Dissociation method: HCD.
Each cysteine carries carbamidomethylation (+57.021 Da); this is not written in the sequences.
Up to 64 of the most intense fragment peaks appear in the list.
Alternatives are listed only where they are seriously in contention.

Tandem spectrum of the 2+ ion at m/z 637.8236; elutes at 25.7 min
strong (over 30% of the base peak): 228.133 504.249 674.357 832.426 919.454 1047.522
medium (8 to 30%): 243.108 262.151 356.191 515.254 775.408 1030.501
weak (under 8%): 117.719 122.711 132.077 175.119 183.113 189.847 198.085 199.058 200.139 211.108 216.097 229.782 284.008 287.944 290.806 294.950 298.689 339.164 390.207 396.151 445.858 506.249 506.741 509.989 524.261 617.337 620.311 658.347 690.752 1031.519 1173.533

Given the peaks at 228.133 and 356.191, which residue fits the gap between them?
The interval measures 128.058 and matches glutamine (Q), residue mass 128.059.

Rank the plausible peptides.
LNQSGTGLNQSR
Est. probability: 0.99

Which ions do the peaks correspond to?
175.119 [y1]; 198.085 [internal QS-H2O]; 200.139 [a2]; 211.108 [b2-NH3]; 216.097 [internal QS]; 228.133 [b2]; 243.108 [internal NQ]; 262.151 [y2]; 339.164 [b3-NH3]; 356.191 [b3]; 390.207 [y3]; 504.249 [y4]; 515.254 [y10-H2O 2+]; 524.261 [y10 2+]; 617.337 [y5]; 674.357 [y6]; 775.408 [y7]; 832.426 [y8]; 919.454 [y9]; 1030.501 [y10-NH3]; 1047.522 [y10]

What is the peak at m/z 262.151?
m/z 262.151 = y2; the last 2 residues (SR), charge 1+.

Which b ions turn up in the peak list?
b2 and b3.

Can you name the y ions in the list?
y1, y2, y3, y4, y5, y6, y7, y8, y9 and y10.

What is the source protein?
Mastermind-like protein 2 (MAML2, Q8IZL2), residues 1062 to 1073.